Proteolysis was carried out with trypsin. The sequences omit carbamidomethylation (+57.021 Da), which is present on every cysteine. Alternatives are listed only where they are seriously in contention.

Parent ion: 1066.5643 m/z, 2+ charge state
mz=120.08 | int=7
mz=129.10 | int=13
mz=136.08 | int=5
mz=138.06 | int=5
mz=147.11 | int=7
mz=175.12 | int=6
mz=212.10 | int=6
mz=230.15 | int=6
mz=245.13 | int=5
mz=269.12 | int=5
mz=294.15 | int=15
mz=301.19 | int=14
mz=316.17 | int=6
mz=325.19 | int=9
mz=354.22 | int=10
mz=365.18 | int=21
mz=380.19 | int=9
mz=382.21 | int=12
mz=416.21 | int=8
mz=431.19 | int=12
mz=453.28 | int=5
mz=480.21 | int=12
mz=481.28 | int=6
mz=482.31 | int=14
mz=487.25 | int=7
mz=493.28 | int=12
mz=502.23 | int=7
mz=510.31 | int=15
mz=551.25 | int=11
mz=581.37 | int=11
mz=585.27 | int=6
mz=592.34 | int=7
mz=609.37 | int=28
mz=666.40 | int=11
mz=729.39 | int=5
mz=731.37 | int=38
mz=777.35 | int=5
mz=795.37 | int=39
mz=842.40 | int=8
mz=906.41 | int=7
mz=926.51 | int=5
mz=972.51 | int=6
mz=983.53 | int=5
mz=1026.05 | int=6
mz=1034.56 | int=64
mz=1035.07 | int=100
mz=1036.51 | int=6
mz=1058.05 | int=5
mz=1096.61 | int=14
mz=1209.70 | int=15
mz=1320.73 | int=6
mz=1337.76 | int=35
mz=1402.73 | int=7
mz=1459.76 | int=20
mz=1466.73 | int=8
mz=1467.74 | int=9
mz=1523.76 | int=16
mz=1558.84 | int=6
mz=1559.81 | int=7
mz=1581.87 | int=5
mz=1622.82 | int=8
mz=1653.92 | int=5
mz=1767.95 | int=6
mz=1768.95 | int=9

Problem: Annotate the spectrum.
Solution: 147.11 y1 +K; 294.15 y2 +M(ox); 365.18 y3 +A; 480.21 y4 +D; 551.25 y5 +A; 795.37 y7 +PF; 1036.51 y9 +LQ; 1466.73 y13; 1523.76 y14 +G; 1622.82 y15 +V; 510.31 b5; 609.37 b6 +V; 666.40 b7 +G; 926.51 b9 +PY; 983.53 b10 +G; 1096.61 b11 +I; 1209.70 b12 +L; 1337.76 b13 +Q; 1581.87 b15 +PF; 1767.95 b17 +AD; 129.10 y1-18; 230.15 y2-64; 301.19 y3-64; 416.21 y4-64; 487.25 y5-64; 731.37 y7-64; 777.35 y7-18; 906.41 y8-17; 972.51 y9-64; 1402.73 y13-64; 1459.76 y14-64; 380.19 b4-17; 493.28 b5-17; 592.34 b6-17; 1320.73 b13-17; 482.31 a5; 581.37 a6; 1034.56 parent-64^2; 1058.05 parent-17^2; 212.10 internal-PN; 245.13 internal-PF; 269.12 internal-GPN; 316.17 internal-PFA; 325.19 internal-PNI; 382.21 internal-GPNI; 431.19 internal-PFAD; 481.28 internal-PNIVG; 502.23 internal-PFADA; 120.08 immonium F; 136.08 immonium Y; 1035.07 parent-64^2 iso1; 1467.74 y13 iso1; 1768.95 b17 iso1

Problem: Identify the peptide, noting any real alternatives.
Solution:
1. KGPNIVGPYGILQPFADAM(ox)K [0.99]

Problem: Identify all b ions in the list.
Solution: b5, b6, b7, b9, b10, b11, b12, b13, b15 and b17.

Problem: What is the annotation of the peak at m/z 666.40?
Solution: m/z 666.40 is labelled b7, which refers to the first 7 residues (KGPNIVG), charge 1+.

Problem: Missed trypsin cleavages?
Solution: missed=1; after K1.

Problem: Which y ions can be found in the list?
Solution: y1, y2, y3, y4, y5, y7, y9, y13, y14 and y15.